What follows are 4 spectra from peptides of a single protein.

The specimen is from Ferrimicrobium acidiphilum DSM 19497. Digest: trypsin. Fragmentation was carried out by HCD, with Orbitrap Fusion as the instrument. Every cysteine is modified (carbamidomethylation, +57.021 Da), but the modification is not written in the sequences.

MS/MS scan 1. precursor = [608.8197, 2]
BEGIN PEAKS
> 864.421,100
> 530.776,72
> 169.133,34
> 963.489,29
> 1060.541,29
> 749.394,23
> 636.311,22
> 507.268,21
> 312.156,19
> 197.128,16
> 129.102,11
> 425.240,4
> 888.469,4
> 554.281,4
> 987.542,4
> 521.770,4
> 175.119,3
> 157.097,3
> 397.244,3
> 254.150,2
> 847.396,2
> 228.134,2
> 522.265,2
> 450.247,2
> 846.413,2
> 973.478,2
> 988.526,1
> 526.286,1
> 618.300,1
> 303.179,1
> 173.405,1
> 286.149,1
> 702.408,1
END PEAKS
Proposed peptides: {"GVPVDLEGFQR": "99%"}
Marked peaks: {"129.10": "a2", "157.10": "b2", "169.13": "internal VP-CO", "175.12": "y1", "197.13": "internal VP", "254.15": "b3", "286.15": "y2-NH3", "303.18": "y2", "312.16": "internal PVD", "425.24": "internal PVDL", "450.25": "y3", "507.27": "y4", "521.77": "y9-H2O^2", "522.27": "y9-NH3^2", "530.78": "y9^2", "554.28": "internal PVDLE", "618.30": "y5-H2O", "636.31": "y5", "749.39": "y6", "846.41": "y7-H2O", "847.40": "y7-NH3", "864.42": "y7", "963.49": "y8", "1060.54": "y9"}

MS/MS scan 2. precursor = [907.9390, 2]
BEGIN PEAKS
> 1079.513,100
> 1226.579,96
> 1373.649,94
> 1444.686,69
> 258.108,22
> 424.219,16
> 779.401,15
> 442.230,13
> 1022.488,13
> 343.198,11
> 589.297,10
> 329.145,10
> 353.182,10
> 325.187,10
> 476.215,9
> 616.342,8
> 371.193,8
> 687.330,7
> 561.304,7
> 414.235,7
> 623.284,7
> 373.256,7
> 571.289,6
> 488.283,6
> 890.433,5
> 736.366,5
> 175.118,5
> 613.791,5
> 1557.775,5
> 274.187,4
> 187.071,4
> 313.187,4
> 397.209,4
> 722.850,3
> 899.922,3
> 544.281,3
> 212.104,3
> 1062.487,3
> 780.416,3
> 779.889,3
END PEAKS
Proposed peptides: {"EGAIAFFGDQYQDVVR": "99%"}
Marked peaks: {"175.12": "y1", "187.07": "b2", "258.11": "b3", "274.19": "y2", "313.19": "internal GAIA", "343.20": "a4", "353.18": "b4-H2O", "371.19": "b4", "373.26": "y3", "414.24": "a5", "424.22": "b5-H2O", "442.23": "b5", "488.28": "y4", "561.30": "a6", "571.29": "b6-H2O", "589.30": "b6", "613.79": "y10^2", "616.34": "y5", "687.33": "y11^2", "722.85": "y12^2", "736.37": "b7", "779.40": "y6", "890.43": "y7-NH3", "1022.49": "y8", "1062.49": "y9-NH3", "1079.51": "y9", "1226.58": "y10", "1373.65": "y11", "1444.69": "y12", "1557.78": "y13"}

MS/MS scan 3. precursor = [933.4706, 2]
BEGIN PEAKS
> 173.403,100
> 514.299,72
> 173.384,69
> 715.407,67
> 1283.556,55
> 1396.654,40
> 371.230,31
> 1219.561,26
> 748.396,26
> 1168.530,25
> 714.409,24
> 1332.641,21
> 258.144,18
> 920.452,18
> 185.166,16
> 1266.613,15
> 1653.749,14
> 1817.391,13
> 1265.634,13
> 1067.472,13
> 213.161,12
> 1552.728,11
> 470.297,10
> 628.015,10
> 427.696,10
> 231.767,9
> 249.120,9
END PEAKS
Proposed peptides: {"LVTGVIDTM[Oxidation]GDAYPELR": "99%"}
Marked peaks: {"185.17": "a2", "213.16": "b2", "258.14": "internal VTG", "371.23": "b4", "470.30": "b5", "514.30": "y4", "748.40": "y6", "920.45": "y8", "1067.47": "y9", "1168.53": "y10", "1219.56": "y11-CH4SO", "1283.56": "y11", "1332.64": "y12-CH4SO", "1396.65": "y12", "1552.73": "y14", "1653.75": "y15"}

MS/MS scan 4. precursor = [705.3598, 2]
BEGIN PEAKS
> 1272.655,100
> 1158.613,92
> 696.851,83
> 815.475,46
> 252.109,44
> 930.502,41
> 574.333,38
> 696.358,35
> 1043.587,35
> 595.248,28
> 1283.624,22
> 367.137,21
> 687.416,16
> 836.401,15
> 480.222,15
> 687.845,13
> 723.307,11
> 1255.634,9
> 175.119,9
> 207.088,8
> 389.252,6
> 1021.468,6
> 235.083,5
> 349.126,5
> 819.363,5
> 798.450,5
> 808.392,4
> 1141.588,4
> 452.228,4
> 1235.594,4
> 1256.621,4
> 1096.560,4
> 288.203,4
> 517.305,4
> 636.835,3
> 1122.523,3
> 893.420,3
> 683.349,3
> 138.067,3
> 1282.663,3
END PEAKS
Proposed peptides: {"HNDLDQIGQTLR": "99%"}
Marked peaks: {"175.12": "y1", "235.08": "b2-NH3", "252.11": "b2", "288.20": "y2", "349.13": "b3-H2O", "367.14": "b3", "389.25": "y3", "452.23": "a4", "480.22": "b4", "574.33": "y5", "595.25": "b5", "636.84": "y11^2", "687.42": "y6", "696.36": "prec-H2O^2", "696.85": "prec-NH3^2", "723.31": "b6", "798.45": "y7-NH3", "815.48": "y7", "819.36": "b7-NH3", "893.42": "b8", "930.50": "y8", "1021.47": "b9", "1043.59": "y9", "1122.52": "b10", "1141.59": "y10-NH3", "1158.61": "y10", "1235.59": "b11", "1255.63": "y11-NH3", "1272.66": "y11"}

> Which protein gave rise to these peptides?
Alanine--tRNA ligase (alaS, A0A0D8FXD1).

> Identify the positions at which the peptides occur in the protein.
HNDLDQIGQTLR (72-83), LVTGVIDTMGDAYPELR (324-340), GVPVDLEGFQR (404-414), EGAIAFFGDQYQDVVR (625-640).

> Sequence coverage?
Residue count: 56 covered of 855 total (7%).